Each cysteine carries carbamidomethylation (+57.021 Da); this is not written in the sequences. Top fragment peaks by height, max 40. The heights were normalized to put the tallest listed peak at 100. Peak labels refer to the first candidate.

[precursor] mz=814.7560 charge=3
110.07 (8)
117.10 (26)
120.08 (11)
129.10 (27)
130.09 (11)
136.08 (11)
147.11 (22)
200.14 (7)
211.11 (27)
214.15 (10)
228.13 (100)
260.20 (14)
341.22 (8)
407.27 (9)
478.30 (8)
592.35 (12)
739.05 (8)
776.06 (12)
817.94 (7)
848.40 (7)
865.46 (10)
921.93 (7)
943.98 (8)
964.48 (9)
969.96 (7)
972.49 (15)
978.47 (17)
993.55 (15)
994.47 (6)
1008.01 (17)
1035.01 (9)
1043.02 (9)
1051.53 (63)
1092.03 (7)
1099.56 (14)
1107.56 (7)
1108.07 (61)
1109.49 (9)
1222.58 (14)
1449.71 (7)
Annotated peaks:
110.07 imm(H)
120.08 imm(F)
129.10 y1-H2O
130.09 y1-NH3
147.11 y1
200.14 a2
211.11 b2-NH3
228.13 b2
260.20 y2
341.22 b3
407.27 y3
478.30 y4
592.35 y5
739.05 y19+++
817.94 y13++
865.46 y7
943.98 y15++
972.49 y16++
993.55 y8
1008.01 y17++
1043.02 y18-NH3++
1051.53 y18++
1092.03 b19++
1099.56 y19-NH3++
1108.07 y19++
1449.71 b13
Candidate: VQISAGHDREQLDKCINAFIK, near certain, 99%
Formula: C105H172N32O33S
Monoisotopic mass: 2441.2485 Da
Precursor mass error: -1.0 ppm
Intensity explained: 77%
Bond coverage: 13 of 20
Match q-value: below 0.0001
From protein: 2-amino-3-ketobutyrate coenzyme A ligase (kbl, A0A2G9II59)
Location: 366-386
Neutral mass: 2441.246 Da
Residues the ladder does not order: V1-Q2, H7-D8, R9-D13, C15-I16

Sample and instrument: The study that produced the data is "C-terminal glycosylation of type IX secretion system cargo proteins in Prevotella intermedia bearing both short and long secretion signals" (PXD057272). The origin of the sample is Prevotella intermedia ATCC 25611 = DSM 20706. Sample conditions: strain: ATCC 25611; medium: brain-heart infusion and tryptic soy broth with hemin, vitamin K and cysteine; time: 24 h growth. The protease used was trypsin. Data were collected on Orbitrap Fusion Lumos.